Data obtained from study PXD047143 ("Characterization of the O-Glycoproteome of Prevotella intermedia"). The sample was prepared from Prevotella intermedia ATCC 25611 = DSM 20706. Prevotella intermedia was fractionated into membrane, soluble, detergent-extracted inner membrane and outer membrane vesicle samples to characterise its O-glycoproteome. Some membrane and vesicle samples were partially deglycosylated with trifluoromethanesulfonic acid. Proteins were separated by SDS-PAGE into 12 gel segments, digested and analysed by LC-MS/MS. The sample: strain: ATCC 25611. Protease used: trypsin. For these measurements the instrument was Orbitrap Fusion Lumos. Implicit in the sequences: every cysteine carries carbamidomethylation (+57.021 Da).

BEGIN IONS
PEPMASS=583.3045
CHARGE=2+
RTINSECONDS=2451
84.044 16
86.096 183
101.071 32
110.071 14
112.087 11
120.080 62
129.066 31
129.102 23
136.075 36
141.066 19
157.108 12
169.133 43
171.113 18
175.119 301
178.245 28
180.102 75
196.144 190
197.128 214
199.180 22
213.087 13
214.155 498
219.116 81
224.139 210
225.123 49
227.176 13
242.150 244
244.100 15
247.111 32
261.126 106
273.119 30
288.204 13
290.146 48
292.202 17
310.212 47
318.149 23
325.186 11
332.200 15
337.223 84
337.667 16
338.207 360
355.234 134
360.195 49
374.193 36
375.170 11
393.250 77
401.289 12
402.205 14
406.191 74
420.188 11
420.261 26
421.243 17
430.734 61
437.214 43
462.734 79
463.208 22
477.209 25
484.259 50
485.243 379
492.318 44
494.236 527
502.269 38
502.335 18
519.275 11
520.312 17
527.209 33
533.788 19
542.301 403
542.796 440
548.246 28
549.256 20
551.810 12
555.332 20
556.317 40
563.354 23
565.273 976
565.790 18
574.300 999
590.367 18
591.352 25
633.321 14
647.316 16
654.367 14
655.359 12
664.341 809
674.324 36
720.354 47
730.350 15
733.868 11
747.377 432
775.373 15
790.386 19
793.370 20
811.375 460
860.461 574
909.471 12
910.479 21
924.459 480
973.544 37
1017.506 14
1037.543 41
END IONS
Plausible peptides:
- QLLM(ox)VAGFDR (very high, 99%)
PTMs: oxidation on M4 | Theoretical neutral mass: 1164.5961 Da | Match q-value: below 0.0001 | Protein: Aspartate--tRNA ligase (aspS, A0A2D3NFK7) | Residues: 201-210
Annotation: imm Q-NH3 at 84.044; imm L/I at 86.096; a1 at 101.071; imm R-NH3 at 112.087; imm F at 120.080; internal AG at 129.066; y1-H2O at 157.108; internal VA at 171.113; y1 at 175.119; internal LL-CO at 199.180; a2 at 214.155; internal M(ox)V-CO at 219.116; b2-H2O at 224.139; b2-NH3 at 225.123; internal LL at 227.176; b2 at 242.150; internal M(ox)V at 247.111; internal LM(ox) at 261.126; y2-NH3 at 273.119; y2 at 290.146; internal M(ox)VA at 318.149; b3-H2O at 337.223; b3-NH3 at 338.207; b3 at 355.234; internal LM(ox)V at 360.195; y7-CH4SO++ at 374.193; internal M(ox)VAG at 375.170; y7++ at 406.191; y3-NH3 at 420.188; y8-CH4SO++ at 430.734; y3 at 437.214; y8++ at 462.734; y4-NH3 at 477.209; b4-H2O at 484.259; b4-NH3 at 485.243; y4 at 494.236; b4 at 502.269; y9++ at 519.275; y5-NH3 at 548.246; y5 at 565.273; prec-H2O++ at 574.300; y6-NH3 at 647.316; b6-H2O at 654.367; y6 at 664.341; y7-CH4SO at 747.377; y7-H2O at 793.370; y7 at 811.375; y8-CH4SO at 860.461; y8 at 924.459; y9-CH4SO at 973.544; y9 at 1037.543